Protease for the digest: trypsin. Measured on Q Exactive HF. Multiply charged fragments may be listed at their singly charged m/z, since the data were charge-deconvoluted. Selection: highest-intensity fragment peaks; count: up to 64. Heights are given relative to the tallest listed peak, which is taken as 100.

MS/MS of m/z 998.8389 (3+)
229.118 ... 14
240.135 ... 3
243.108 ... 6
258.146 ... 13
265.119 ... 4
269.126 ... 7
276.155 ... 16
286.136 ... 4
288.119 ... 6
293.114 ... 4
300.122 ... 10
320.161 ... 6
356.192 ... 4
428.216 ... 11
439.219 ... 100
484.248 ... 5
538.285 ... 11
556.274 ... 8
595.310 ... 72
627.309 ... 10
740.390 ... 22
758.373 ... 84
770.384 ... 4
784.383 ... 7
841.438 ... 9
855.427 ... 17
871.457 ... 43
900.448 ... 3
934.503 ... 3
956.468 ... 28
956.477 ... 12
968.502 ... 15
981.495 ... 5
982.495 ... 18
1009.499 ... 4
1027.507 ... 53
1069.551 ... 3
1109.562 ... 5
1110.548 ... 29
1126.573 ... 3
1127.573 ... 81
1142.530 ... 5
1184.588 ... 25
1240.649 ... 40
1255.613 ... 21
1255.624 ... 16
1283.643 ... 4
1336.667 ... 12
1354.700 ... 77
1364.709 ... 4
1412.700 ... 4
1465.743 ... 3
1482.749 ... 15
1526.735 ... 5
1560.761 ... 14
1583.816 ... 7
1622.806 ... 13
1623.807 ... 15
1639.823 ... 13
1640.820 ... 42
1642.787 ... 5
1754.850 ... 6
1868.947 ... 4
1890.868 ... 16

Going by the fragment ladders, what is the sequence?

Neutral precursor mass: 2993.495 Da, from m/z 998.8389 at charge 3+.

y series, read from the C-terminus, starting from water plus a proton (19.018):
y2 276.155: +257.137 = maybe E + K, or R + T; order not shown
y3 439.219: +163.064 = Y
y4 538.285: +99.066 = V
y5 595.310: +57.025 = G
y6 758.373: +163.063 = Y
y7 871.457: +113.084 = L/I
y9 1127.573: +256.116 = maybe Q + Q
y10 1240.649: +113.076 = L/I
y12 1482.749: +242.100 = maybe N + Q; order not shown
y13 1583.816: +101.067 = T
Between the last y ion and the whole peptide (MH+): 1410.69 = residues left unassigned

We read the b series from the N-terminus, starting from a proton (1.007):
b2 229.118: +228.111 = maybe D + L/I, or E + V, or M + P; order not shown
b? 784.383: +555.265 = residues left unassigned
b? 855.427: +71.044 = A
b? 968.502: +113.075 = L/I
b? 1069.551: +101.049 = T
b? 1184.588: +115.037 = D
b? 1255.613: +71.025 = A
b? 1354.700: +99.087 = V
b? 1640.820: +286.120 = residues left unassigned
b? 1754.850: +114.030 = N

Between the cleavages of b 1354.700 and y 1583.816, by the precursor mass: 56.99 = G
Between the cleavages of b 1640.820 and y 1482.749, by the precursor mass: 128.06 = Q

Sequence with mass gaps: [gap 228.111][gap 555.265]ALTDAVGTQNL[gap 256.116]LYGVY[gap 257.137]. I and L are not distinguished.

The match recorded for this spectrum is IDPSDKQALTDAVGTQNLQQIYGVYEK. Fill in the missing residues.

228.111 Da is ID, whose residues add up to 228.111.
555.265 Da is PSDKQ, whose residues add up to 555.265.
256.116 Da is QQ, whose residues add up to 256.117.
257.137 Da is EK, whose residues add up to 257.138.
Its calculated mass is 2993.498 Da, and the precursor gives 2993.495.

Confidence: 99%
Peak annotations: 229.118 -> b2, 243.108 -> QN internal, 258.146 -> y2-H2O, 265.119 -> YE-CO internal, 276.155 -> y2, 288.119 -> TDA internal, 293.114 -> YE internal, 300.122 -> DPS internal, 320.161 -> YGV internal, 356.192 -> QNL internal, 428.216 -> b8(2+), 439.219 -> y3, 484.248 -> QNLQ internal, 538.285 -> y4, 556.274 -> PSDKQ internal, 595.310 -> y5, 627.309 -> PSDKQA internal, 758.373 -> y6, 784.383 -> b7, 855.427 -> b8, 871.457 -> y7, 968.502 -> b9, 981.495 -> y8-H2O, 982.495 -> y8-NH3, 1069.551 -> b10, 1109.562 -> y9-H2O, 1110.548 -> y9-NH3, 1127.573 -> y9, 1184.588 -> b11, 1240.649 -> y10, 1255.613 -> b12, 1336.667 -> b13-H2O, 1354.700 -> b13, 1465.743 -> y12-NH3, 1482.749 -> y12, 1583.816 -> y13, 1622.806 -> b16-H2O, 1623.807 -> b16-NH3, 1640.820 -> b16, 1754.850 -> b17